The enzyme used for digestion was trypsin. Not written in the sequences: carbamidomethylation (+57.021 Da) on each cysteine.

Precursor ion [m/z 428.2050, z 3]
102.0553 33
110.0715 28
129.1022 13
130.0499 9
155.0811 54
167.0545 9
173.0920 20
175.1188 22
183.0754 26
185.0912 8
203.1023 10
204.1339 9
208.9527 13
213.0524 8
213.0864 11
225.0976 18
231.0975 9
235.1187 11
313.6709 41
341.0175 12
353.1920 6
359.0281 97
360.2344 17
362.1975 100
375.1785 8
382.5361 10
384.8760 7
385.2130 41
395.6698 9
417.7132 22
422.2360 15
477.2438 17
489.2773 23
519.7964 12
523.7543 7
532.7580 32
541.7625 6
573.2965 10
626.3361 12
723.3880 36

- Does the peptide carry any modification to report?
  No, none to report.

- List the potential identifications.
  - EAETEPHEGKR - 99%

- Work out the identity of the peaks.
  102.0553: a1, 110.0715: immonium H, 173.0920: a2, 175.1188: y1, 183.0754: b2-H2O, 203.1023: internal ET-CO, 213.0864: internal ET-H2O, 231.0975: internal ET, 235.1187: internal PH, 313.6709: y5^2, 353.1920: y6-H2O^2, 360.2344: y3, 362.1975: y6^2, 417.7132: y7-H2O^2, 477.2438: y8^2, 489.2773: y4, 532.7580: y9-H2O^2, 541.7625: y9^2, 626.3361: y5, 723.3880: y6

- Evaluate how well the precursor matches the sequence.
  Referenced to the computed m/z of 428.2056, the error is -1.4 ppm.

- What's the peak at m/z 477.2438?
  The signal at m/z 477.2438 corresponds to y8^2, namely the last 8 residues (TEPHEGKR), charge 2+.

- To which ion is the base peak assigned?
  Ion y6^2 is the peak at m/z 362.1975: the last 6 residues (PHEGKR), charge 2+.

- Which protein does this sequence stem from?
  Protein BUD31 homolog (Bud31, Q6PGH1), residues 31 to 41.